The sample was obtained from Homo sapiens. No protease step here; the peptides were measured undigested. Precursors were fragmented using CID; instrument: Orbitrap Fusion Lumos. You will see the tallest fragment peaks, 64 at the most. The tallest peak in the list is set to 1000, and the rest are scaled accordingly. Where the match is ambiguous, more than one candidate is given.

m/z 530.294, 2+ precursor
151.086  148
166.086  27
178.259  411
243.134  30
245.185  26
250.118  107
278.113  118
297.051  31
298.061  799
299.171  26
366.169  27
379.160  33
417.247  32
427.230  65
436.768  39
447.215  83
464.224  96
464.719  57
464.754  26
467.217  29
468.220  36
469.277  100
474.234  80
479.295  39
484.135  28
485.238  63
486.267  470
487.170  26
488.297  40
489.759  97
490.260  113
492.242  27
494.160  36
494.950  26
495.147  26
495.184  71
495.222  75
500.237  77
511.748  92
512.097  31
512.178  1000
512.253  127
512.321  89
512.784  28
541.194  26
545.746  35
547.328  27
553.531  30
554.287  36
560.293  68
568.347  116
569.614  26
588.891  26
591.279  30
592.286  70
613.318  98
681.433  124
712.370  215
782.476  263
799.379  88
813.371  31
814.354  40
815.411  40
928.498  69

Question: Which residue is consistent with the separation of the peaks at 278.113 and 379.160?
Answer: The spacing of 101.047 matches threonine (T), whose residue mass is 101.048.

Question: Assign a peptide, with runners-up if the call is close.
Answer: NYTLVSHLI (prob. 0.99)

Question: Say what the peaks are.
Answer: 245.185 -> y2 | 250.118 -> a2 | 278.113 -> b2 | 379.160 -> b3 | 464.754 -> b8++ | 469.277 -> y4 | 474.234 -> b4-H2O | 492.242 -> b4 | 568.347 -> y5 | 681.433 -> y6 | 782.476 -> y7 | 815.411 -> b7 | 928.498 -> b8

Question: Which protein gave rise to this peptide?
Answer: Methionine--tRNA ligase, cytoplasmic (MARS1, P56192), residues 574 to 582.